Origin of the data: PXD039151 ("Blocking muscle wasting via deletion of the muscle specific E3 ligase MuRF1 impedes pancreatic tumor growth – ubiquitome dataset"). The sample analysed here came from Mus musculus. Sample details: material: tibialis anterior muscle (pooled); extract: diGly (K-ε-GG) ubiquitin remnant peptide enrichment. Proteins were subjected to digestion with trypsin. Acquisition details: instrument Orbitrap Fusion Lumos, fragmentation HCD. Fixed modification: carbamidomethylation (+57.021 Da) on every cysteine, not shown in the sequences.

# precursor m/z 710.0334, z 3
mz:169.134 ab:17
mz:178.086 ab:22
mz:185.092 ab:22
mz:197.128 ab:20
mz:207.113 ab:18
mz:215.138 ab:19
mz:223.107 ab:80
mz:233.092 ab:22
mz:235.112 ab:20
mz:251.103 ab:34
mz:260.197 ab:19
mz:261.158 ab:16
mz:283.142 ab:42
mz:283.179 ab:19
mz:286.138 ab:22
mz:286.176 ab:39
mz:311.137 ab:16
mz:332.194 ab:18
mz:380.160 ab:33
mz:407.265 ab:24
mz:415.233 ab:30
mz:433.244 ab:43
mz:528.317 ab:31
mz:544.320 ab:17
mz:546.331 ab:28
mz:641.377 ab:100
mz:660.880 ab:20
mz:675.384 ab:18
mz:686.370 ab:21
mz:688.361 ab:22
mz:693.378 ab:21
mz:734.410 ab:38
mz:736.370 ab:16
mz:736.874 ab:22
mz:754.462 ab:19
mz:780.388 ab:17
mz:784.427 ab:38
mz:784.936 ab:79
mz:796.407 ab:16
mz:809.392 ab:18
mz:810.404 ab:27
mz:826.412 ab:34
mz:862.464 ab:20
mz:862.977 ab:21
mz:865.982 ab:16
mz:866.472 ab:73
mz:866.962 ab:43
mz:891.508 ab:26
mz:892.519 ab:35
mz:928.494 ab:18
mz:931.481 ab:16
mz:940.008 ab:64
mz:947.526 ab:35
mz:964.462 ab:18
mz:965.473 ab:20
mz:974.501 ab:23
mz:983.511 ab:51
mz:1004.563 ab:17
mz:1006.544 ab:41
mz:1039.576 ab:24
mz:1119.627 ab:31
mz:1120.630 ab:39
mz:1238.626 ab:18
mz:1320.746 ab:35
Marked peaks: 260.197 -> y(2) | 407.265 -> y(3) | 544.320 -> y(4) | 641.377 -> y(5) | 754.462 -> y(6) | 891.508 -> y(7) | 1006.544 -> y(8) | 1119.627 -> y(9) | 784.427 -> y(13)++ | 865.982 -> y(14)++ | 251.103 -> b(2) | 974.501 -> y(16)-NH3++ | 233.092 -> b(2)-H2O | 380.160 -> b(3)-H2O | 223.107 -> a(2) | 1120.630 -> y(9) isotope
Call: YSFYTFSLLDHLPHFIK
Certainty: 0.99
Calculated monoisotopic mass: 2127.0829 Da
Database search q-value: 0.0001
Source protein: Very-long-chain (3R)-3-hydroxyacyl-CoA dehydratase 1 (Hacd1, Q9QY80)
Residues: 176-192
Protein's organism: Mus musculus
Neutral mass: 2127.078 Da
Order taken from the database: Y1-S2, T5-L8, I16-K17